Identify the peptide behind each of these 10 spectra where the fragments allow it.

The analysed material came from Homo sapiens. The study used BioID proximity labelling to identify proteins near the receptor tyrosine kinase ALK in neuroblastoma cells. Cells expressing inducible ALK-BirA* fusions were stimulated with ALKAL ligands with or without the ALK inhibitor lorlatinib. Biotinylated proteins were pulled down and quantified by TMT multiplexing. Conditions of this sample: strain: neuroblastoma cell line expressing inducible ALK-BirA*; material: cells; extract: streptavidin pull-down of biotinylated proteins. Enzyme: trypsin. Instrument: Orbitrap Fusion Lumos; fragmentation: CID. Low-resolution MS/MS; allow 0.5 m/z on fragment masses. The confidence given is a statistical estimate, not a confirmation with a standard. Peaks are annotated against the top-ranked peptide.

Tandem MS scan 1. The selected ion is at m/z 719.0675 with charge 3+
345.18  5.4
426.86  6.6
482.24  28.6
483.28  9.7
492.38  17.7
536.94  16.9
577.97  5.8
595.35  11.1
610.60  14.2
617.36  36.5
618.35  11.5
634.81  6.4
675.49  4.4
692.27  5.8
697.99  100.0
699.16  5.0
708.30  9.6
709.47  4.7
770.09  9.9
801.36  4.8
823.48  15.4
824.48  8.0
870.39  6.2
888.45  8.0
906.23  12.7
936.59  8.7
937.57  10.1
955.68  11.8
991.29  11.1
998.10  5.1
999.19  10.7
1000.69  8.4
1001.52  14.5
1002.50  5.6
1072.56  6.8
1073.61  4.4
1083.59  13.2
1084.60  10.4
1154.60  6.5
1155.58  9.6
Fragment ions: 345.18 y3; 482.24 y4; 595.35 y5; 708.30 y6; 823.48 y7; 936.59 y8; 1083.59 y9; 1154.60 y10; 577.97 y10(2+); 634.81 y11(2+); 770.09 y14(2+); 617.36 b3; 801.36 b5; 888.45 b6; 1001.52 b7; 1072.56 b8; 536.94 b8(2+); 610.60 b9(2+); 906.23 b14(2+); 955.68 b15(2+); 991.29 b16(2+); 870.39 b6-H2O; 483.28 y4 iso1; 618.35 b3 iso1; 709.47 y6 iso1; 824.48 y7 iso1; 1002.50 b7 iso1; 1073.61 b8 iso1; 1084.60 y9 iso1
Interpretation: [+304.2071]-PSQPSSLAM[+15.9949]LDLLHVAR (99%)

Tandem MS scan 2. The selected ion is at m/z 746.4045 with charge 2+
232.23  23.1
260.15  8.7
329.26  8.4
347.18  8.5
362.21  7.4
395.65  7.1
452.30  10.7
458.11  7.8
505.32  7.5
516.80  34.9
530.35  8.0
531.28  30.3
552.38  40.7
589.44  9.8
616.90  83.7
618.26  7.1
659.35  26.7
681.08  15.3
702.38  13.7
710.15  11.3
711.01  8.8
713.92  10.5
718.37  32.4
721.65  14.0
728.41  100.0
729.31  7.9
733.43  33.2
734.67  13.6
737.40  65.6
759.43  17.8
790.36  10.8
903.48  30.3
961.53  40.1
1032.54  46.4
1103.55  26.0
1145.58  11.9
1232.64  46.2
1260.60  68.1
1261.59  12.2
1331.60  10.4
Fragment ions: 232.23 y2; 347.18 y3; 531.28 y5; 759.43 y7; 505.32 b2; 618.26 b3; 733.43 b4; 961.53 b6; 1032.54 b7; 1145.58 b8; 1260.60 b9; 737.40 parent-H2O(2+); 1261.59 b9 iso1
Interpretation: [+304.2071]-AELDIDALN[+0.9840]GR (99%)

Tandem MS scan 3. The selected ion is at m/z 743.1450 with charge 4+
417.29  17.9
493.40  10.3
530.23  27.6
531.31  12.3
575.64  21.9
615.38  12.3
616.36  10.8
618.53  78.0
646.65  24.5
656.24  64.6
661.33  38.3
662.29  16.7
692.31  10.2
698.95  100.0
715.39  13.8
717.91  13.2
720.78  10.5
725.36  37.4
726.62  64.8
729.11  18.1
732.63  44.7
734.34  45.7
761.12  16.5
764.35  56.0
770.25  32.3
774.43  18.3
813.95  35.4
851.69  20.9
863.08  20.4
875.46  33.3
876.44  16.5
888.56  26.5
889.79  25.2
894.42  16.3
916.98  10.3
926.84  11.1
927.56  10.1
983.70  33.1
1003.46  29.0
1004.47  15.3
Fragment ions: 417.29 y3; 530.23 y4; 661.33 y5; 774.43 y6; 875.46 y7; 1003.46 y8; 692.31 b9(2+); 863.08 b12(2+); 618.53 b13(3+); 983.70 b14(2+); 656.24 b14(3+); 698.95 b15(3+); 732.63 b16(3+); 770.25 b17(3+); 813.95 b18(3+); 894.42 b20(3+); 531.31 y4 iso1; 662.29 y5 iso1; 876.44 y7 iso1; 1004.47 y8 iso1
Interpretation: [+304.2071]-GNLEEENRHLLDQIQTLMLQNR with an M+1 precursor (95%)

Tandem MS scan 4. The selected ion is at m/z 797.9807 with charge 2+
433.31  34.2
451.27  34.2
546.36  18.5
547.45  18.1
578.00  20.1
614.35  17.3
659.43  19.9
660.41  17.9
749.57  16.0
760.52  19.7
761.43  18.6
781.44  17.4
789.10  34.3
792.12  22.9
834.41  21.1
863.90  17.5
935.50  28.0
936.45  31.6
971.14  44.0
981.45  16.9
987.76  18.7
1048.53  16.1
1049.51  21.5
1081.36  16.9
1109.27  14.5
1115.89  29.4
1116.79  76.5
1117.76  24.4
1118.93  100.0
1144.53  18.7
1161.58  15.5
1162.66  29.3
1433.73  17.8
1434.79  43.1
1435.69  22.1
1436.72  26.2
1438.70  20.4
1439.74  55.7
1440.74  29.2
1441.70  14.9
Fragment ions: 451.27 y1; 614.35 y2; 834.41 y4; 935.50 y5; 1048.53 y6; 1161.58 y7; 546.36 b2; 659.43 b3; 760.52 b4; 433.31 b1 or y1-H2O
Interpretation: [+304.2071]-QILTGYYK[+304.2071] with an M+1 precursor (99%)

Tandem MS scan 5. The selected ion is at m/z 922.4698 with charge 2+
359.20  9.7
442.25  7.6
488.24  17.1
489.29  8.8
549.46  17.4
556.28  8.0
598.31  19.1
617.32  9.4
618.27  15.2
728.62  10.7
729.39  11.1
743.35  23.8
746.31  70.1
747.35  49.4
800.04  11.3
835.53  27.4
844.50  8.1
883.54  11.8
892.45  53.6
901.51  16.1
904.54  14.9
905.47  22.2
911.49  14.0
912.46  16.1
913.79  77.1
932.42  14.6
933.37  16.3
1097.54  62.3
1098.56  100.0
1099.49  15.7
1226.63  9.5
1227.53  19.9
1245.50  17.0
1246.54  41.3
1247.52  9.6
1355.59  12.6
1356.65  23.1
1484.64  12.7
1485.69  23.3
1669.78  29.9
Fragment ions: 359.20 y3; 488.24 y4; 617.32 y5; 746.31 y6; 932.42 y8; 1245.50 y11; 442.25 b1; 598.31 b2; 911.49 b5; 1097.54 b7; 549.46 b7(2+); 1226.63 b8; 1355.59 b9; 1484.64 b10; 729.39 y6-NH3; 1227.53 y11-H2O; 883.54 a5; 913.79 parent-NH3(2+)
Interpretation: [+304.2071]-HRPSEADEEELAR with an M+1 precursor (99%)

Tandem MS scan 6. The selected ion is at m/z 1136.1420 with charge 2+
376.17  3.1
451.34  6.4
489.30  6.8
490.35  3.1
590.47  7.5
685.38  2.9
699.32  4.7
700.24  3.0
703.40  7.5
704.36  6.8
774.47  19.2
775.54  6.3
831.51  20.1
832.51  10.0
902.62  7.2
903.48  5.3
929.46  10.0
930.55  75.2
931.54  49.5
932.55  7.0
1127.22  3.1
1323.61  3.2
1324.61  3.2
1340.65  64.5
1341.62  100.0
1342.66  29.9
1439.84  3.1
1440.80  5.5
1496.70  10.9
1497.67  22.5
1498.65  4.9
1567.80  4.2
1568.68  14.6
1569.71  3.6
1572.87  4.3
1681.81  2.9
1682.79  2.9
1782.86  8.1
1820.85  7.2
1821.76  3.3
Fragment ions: 451.34 y1; 699.32 y3; 929.46 y5; 1341.62 y9; 1440.80 y10; 1497.67 y11; 1568.68 y12; 1681.81 y13; 1782.86 y14; 376.17 b1; 489.30 b2; 590.47 b3; 703.40 b4; 774.47 b5; 831.51 b6; 930.55 b7; 1572.87 b13; 1820.85 b15; 1323.61 y9-H2O; 1324.61 y9-NH3; 685.38 b4-H2O; 902.62 a7; 1127.22 parent-H2O(2+); 775.54 b5 iso1; 832.51 b6 iso1; 931.54 b7 iso1; 1498.65 y11 iso1; 1569.71 y12 iso1; 1682.79 y13 iso1; 1821.76 b15 iso1
Interpretation: [+304.2071]-AITIAGVPQ[+0.9840]SVTEC[+45.9877]VK[+304.2071] (85%) or [+304.2071]-AITIAGVPQSVTEC[+45.9877]VK[+304.2071] with an M+1 precursor (5%)
Either deamidation, or the instrument picked a heavier isotope.

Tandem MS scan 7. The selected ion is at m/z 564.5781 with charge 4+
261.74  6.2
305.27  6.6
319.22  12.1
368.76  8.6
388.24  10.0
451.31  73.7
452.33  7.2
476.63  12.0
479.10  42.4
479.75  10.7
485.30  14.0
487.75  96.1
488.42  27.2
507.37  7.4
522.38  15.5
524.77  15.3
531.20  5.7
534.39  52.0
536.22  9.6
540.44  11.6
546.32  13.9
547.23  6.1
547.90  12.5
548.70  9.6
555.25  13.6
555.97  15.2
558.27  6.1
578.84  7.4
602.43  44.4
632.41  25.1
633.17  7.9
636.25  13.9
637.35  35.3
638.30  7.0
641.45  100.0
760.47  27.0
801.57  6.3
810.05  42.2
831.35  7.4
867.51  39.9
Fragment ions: 451.31 y1; 522.38 y2; 261.74 y2(2+); 637.35 y3; 319.22 y3(2+); 368.76 y4(2+); 641.45 y9(2+); 487.75 b7(2+); 536.22 b8(2+); 636.25 b10(2+); 760.47 b12(2+); 810.05 b13(2+); 867.51 b14(2+); 632.41 y9-H2O(2+); 452.33 y1 iso1; 638.30 y3 iso1
Interpretation: TGVAVNK[+304.2071]PAEFTVDAK[+304.2071] (90%)

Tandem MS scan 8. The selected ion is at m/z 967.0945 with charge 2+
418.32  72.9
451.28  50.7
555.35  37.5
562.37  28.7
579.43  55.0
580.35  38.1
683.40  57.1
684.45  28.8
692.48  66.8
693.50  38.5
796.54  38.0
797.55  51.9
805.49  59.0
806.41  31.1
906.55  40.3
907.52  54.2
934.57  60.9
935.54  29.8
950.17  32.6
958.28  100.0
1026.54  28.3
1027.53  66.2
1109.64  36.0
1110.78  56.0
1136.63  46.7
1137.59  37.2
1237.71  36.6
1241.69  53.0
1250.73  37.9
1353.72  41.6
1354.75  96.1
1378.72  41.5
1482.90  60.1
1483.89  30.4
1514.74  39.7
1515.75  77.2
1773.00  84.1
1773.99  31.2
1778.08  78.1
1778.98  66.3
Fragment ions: 451.28 y1; 579.43 y2; 692.48 y3; 805.49 y4; 906.55 y5; 1136.63 y7; 1514.74 y10; 418.32 b1; 555.35 b2; 683.40 b3; 796.54 b4; 1026.54 b6; 1353.72 b9; 562.37 y2-NH3; 1109.64 b7-H2O; 684.45 b3 iso1; 693.50 y3 iso1; 806.41 y4 iso1; 1137.59 y7 iso1
Interpretation: [+304.2071]-LHQLTETLIQK[+304.2071] with an M+1 precursor (75%) or [+304.2071]-LHQLTETLIQ[+0.9840]K[+304.2071] (20%)
Either deamidation, or the instrument picked a heavier isotope.

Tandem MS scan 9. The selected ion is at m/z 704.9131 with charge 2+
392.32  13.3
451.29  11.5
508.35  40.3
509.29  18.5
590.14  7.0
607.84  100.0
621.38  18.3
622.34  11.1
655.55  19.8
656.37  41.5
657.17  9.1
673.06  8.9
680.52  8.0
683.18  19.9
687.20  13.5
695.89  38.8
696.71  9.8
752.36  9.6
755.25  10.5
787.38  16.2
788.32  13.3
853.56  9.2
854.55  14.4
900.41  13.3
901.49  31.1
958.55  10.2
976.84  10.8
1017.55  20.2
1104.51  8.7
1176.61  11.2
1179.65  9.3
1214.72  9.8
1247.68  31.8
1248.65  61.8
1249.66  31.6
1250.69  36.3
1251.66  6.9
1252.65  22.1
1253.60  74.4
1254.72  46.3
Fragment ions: 451.29 y1; 508.35 y2; 621.38 y3; 752.36 y4; 853.56 y5; 392.32 b1; 656.37 b3; 787.38 b4; 900.41 b5; 509.29 y2 iso1; 657.17 b3 iso1
Interpretation: [+304.2071]-SYTMIGK[+304.2071] with an M+1 precursor (99%)

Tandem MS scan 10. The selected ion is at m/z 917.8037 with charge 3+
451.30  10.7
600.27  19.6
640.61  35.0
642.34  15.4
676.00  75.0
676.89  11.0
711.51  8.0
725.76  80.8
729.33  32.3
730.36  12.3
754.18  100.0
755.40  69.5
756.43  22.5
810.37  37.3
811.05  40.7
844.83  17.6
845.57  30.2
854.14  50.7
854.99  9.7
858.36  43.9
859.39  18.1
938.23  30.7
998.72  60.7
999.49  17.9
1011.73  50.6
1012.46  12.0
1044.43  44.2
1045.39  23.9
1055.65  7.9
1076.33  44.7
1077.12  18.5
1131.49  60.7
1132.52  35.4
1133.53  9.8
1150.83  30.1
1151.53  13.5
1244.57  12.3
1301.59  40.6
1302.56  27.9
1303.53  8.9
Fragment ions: 451.30 y1; 600.27 y2; 729.33 y3; 858.36 y4; 1044.43 y5; 1131.49 y6; 1244.57 y7; 1301.59 y8; 998.72 y16(2+); 642.34 b3; 640.61 b10(2+); 676.00 b11(2+); 725.76 b12(2+); 754.18 b13(2+); 810.37 b14(2+); 854.14 b15(2+); 1011.73 b17(2+); 1076.33 b18(2+); 1150.83 b19(2+); 711.51 y3-H2O; 844.83 b15-H2O(2+); 730.36 y3 iso1; 859.39 y4 iso1; 1045.39 y5 iso1; 1132.52 y6 iso1; 1302.56 y8 iso1
Interpretation: [+304.2071]-EAHLPPGAMAAVGLSWEEC[+45.9877]K[+304.2071] with an M+1 precursor (99%)